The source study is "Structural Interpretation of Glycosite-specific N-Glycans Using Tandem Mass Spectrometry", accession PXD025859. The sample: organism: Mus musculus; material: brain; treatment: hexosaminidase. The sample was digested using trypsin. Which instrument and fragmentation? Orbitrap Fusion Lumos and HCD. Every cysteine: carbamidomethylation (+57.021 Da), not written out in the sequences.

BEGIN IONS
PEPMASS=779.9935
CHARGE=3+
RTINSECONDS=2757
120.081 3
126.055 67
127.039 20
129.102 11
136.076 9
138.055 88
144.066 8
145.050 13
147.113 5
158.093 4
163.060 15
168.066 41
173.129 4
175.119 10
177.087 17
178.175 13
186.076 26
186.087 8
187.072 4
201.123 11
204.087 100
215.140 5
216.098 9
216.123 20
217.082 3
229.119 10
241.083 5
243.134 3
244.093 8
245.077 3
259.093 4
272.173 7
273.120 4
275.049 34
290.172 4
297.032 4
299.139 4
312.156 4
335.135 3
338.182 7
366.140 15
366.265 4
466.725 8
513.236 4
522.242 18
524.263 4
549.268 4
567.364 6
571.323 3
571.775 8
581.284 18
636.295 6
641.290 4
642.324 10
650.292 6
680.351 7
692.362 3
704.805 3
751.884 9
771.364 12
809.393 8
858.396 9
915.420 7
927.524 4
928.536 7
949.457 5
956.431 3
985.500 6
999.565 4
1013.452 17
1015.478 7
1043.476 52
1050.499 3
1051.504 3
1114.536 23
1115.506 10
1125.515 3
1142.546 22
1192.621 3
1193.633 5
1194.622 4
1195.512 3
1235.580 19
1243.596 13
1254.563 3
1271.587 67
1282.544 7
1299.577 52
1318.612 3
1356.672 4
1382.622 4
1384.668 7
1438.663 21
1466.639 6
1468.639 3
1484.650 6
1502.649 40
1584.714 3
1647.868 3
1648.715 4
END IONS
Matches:
- N[Glycan:HexNAc2Hex3Fuc1]ATGM[Oxidation]EVGWYR: probable, 90%
PTMs: an N-glycan of composition HexNAc2Hex3Fuc1 on N1 and oxidation on M5; Monoisotopic mass: 2336.9465 Da; Precursor mass error: +5.2 ppm; Share of listed intensity explained: 39%; Bond coverage: 9 of 10; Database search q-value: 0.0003; Residues whose order the peaks leave open: N1-A2
Peak annotations: {"immonium Y": 136.076, "HexNAc fragment": 138.055, "HexNAc fragment": 144.066, "a2": 158.093, "HexNAc-2H2O": 168.066, "y1": 175.119, "HexNAc-H2O": 186.076, "b2": 186.087, "HexNAc": 204.087, "y2": 338.182, "HexHexNAc": 366.140, "y3": 524.263, "y4": 581.284, "Y0++": 650.292, "y5": 680.351, "y6": 809.393, "y8-CH4SO": 949.457, "y7": 956.431, "y8": 1013.452, "y9-CH4SO": 1050.499, "y9-CH4SO iso1": 1051.504, "Y0": 1299.577, "Y1": 1502.649, "Y1+Fuc": 1648.715}